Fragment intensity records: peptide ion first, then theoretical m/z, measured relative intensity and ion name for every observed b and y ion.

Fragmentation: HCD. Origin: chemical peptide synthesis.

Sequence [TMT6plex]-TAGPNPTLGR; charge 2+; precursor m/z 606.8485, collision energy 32
175.119 : 49 = y1,
232.140 : 8 = y2,
331.218 : 45 = b1,
402.255 : 29 = b2,
459.276 : 30 = b3,
543.325 : 25 = y5,
670.372 : 100 = b5,
754.421 : 35 = y7,
811.442 : 61 = y8,
868.473 : 30 = b7,
882.479 : 83 = y9,
981.557 : 19 = b8,
1038.578 : 44 = b9

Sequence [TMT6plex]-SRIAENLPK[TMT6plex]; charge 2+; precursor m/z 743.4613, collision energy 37
376.276 : 19 = y1,
450.759 : 8 = b6^2,
473.328 : 100 = y2,
507.301 : 6 = b7^2,
555.827 : 5 = b8^2,
586.413 : 12 = y3,
657.424 : 5 = b4,
700.456 : 19 = y4,
786.467 : 27 = b5,
829.498 : 6 = y5,
900.510 : 26 = b6,
1013.619 : 27 = y7

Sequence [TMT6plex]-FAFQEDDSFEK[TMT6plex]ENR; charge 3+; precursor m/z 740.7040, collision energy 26
175.119 : 10 = y1,
289.162 : 28 = y2,
377.239 : 9 = b1,
388.235 : 18 = y4^2,
418.204 : 1 = y3,
448.276 : 8 = b2,
452.756 : 1 = y5^2,
526.290 : 3 = y6^2,
569.806 : 100 = y7^2,
595.344 : 7 = b3,
627.320 : 59 = y8^2,
684.833 : 13 = y9^2,
723.403 : 8 = b4,
749.355 : 2 = y10^2,
813.384 : 3 = y11^2,
852.445 : 9 = b5,
886.918 : 8 = y12^2,
901.954 : 5 = b11^2,
904.505 : 1 = y5,
922.437 : 13 = y13^2,
966.475 : 28 = b12^2,
967.472 : 45 = b6,
1023.496 : 13 = b13^2,
1082.499 : 37 = b7,
1445.642 : 2 = b10

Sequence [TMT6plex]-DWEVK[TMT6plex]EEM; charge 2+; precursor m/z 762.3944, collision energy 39
150.058 : 2 = y1,
345.197 : 100 = b1,
531.276 : 28 = b2,
558.826 : 8 = b5^2,
623.348 : 14 = b6^2,
660.319 : 96 = b3,
687.869 : 8 = b7^2,
759.387 : 32 = b4,
765.401 : 23 = y4,
864.470 : 12 = y5,
993.512 : 7 = y6,
1179.592 : 9 = y7

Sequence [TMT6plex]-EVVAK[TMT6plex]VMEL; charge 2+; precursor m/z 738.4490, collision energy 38
132.102 : 1 = y1,
261.145 : 2 = y2,
359.213 : 100 = b1,
392.185 : 2 = y3,
458.281 : 74 = b2,
493.326 : 93 = b5^2,
542.860 : 91 = b6^2,
557.350 : 60 = b3,
608.380 : 79 = b7^2,
628.387 : 36 = b4,
672.902 : 92 = b8^2,
848.511 : 19 = y5,
919.548 : 31 = y6,
985.645 : 5 = b5,
1018.617 : 26 = y7,
1084.713 : 2 = b6,
1117.685 : 22 = y8

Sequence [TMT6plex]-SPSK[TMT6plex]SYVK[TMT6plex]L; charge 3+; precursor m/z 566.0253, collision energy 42
317.202 : 99 = b1,
429.776 : 12 = b4^2,
473.292 : 20 = b5^2,
489.360 : 47 = y2,
501.287 : 10 = b3,
554.824 : 29 = b6^2,
588.428 : 27 = y3,
598.394 : 11 = y6^2,
604.358 : 26 = b7^2,
641.910 : 13 = y7^2,
690.437 : 100 = y8^2,
751.492 : 20 = y4,
838.524 : 28 = y5,
858.545 : 5 = b4,
945.577 : 6 = b5,
1108.640 : 7 = b6,
1207.709 : 8 = b7

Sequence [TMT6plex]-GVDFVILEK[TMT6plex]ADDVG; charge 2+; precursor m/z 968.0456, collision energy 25
287.192 : 3 = b1,
386.260 : 6 = b2,
501.287 : 34 = b3,
648.355 : 4 = b4,
730.450 : 9 = b9^2,
747.424 : 9 = b5,
765.968 : 8 = b10^2,
823.482 : 54 = b11^2,
833.457 : 10 = y6,
860.508 : 8 = b6,
880.995 : 100 = b12^2,
930.530 : 42 = b13^2,
962.499 : 6 = y7,
973.592 : 5 = b7,
1075.583 : 6 = y8,
1102.635 : 4 = b8,
1188.667 : 6 = y9,
1434.804 : 18 = y11

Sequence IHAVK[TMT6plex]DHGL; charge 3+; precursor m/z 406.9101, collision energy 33
132.102 : 14 = y1,
189.123 : 24 = y2,
251.150 : 60 = b2,
322.187 : 9 = b3,
326.182 : 24 = y3,
389.760 : 3 = b5^2,
399.737 : 11 = y5^2,
441.209 : 6 = y4,
447.274 : 23 = b6^2,
449.271 : 23 = y6^2,
484.790 : 100 = y7^2,
515.803 : 3 = b7^2,
544.314 : 9 = b8^2,
553.319 : 39 = y8^2,
798.467 : 8 = y5,
897.536 : 5 = y6,
968.573 : 3 = y7

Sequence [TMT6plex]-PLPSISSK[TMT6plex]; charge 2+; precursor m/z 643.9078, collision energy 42
327.223 : 17 = b1,
376.276 : 30 = y1,
440.307 : 87 = b2,
463.308 : 31 = y2,
537.360 : 2 = b3,
550.340 : 51 = y3,
624.392 : 19 = b4,
663.424 : 16 = y4,
737.476 : 8 = b5,
750.456 : 13 = y5,
824.508 : 4 = b6,
847.509 : 100 = y6,
911.540 : 2 = b7,
960.593 : 8 = y7

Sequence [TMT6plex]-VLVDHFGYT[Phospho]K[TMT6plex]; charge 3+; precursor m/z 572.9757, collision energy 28
329.239 : 3 = b1,
360.680 : 1 = y3^2,
376.276 : 25 = y1,
389.191 : 1 = y4^2,
397.242 : 100 = b5^2,
442.323 : 3 = b2,
462.725 : 23 = y5^2,
470.776 : 37 = b6^2,
499.287 : 35 = b7^2,
531.255 : 10 = y6^2,
541.391 : 4 = b3,
557.290 : 5 = y2,
580.819 : 17 = b8^2,
656.418 : 52 = b4,
720.353 : 2 = y3,
777.375 : 18 = y4,
793.477 : 22 = b5,
924.443 : 4 = y5

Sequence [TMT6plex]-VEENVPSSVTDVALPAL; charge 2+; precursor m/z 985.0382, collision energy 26
203.139 : 2 = y2,
300.192 : 77 = y3,
329.239 : 1 = b1,
413.276 : 9 = y4,
458.281 : 1 = b2,
701.367 : 2 = b4,
800.435 : 62 = b5,
897.488 : 1 = b6,
985.556 : 100 = y10,
1071.552 : 3 = b8,
1170.620 : 8 = b9,
1271.668 : 2 = b10,
1386.695 : 7 = b11,
1485.763 : 6 = b12,
1556.801 : 12 = b13,
1669.885 : 26 = b14

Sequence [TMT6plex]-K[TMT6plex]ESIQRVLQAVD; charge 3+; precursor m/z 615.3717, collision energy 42
134.045 : 23 = y1,
233.113 : 36 = y2,
294.218 : 28 = b1^2,
304.150 : 3 = y3,
358.739 : 59 = b2^2,
402.255 : 56 = b3^2,
458.797 : 100 = b4^2,
522.826 : 74 = b5^2,
600.877 : 44 = b6^2,
650.411 : 23 = b7^2,
706.953 : 49 = b8^2,
716.471 : 13 = b2,
770.982 : 97 = b9^2,
800.462 : 5 = y7,
803.503 : 8 = b3,
806.501 : 15 = b10^2,
916.587 : 5 = b4,
928.521 : 5 = y8,
1041.605 : 5 = y9,
1044.645 : 5 = b5,
1128.637 : 15 = y10,
1257.680 : 8 = y11

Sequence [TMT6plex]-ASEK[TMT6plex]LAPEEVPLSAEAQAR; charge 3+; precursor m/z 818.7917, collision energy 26
175.119 : 14 = y1,
246.156 : 3 = y2,
301.207 : 9 = b1,
374.215 : 2 = y3,
388.239 : 3 = b2,
437.774 : 21 = b4^2,
445.252 : 20 = y4,
471.754 : 7 = y9^2,
494.316 : 49 = b5^2,
517.282 : 8 = b3,
529.834 : 95 = b6^2,
574.294 : 4 = y5,
578.361 : 4 = b7^2,
642.882 : 33 = b8^2,
645.331 : 7 = y6,
707.403 : 100 = b9^2,
732.363 : 22 = y7,
756.937 : 56 = b10^2,
805.464 : 4 = b11^2,
845.448 : 12 = y8,
862.006 : 5 = b12^2,
874.540 : 8 = b4,
905.522 : 3 = b13^2,
941.040 : 1 = b14^2,
942.500 : 99 = y9,
969.547 : 4 = y16^2,
987.624 : 10 = b5,
1005.562 : 4 = b15^2,
1034.068 : 1 = y17^2,
1041.569 : 16 = y10,
1058.661 : 16 = b6,
1077.584 : 5 = y18^2,
1140.628 : 4 = b18^2,
1170.611 : 11 = y11,
1284.756 : 2 = b8,
1299.654 : 5 = y12,
1396.707 : 45 = y13,
1413.799 : 7 = b9,
1467.744 : 10 = y14,
1512.867 : 4 = b10,
1580.828 : 3 = y15

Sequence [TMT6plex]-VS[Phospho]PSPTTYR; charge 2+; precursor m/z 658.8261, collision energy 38
175.119 : 56 = y1,
329.239 : 46 = b1,
338.182 : 10 = y2,
439.230 : 6 = y3,
496.237 : 12 = b2,
540.278 : 2 = y4,
637.330 : 30 = y5,
680.322 : 3 = b4,
724.362 : 5 = y6,
777.375 : 5 = b5,
821.415 : 100 = y7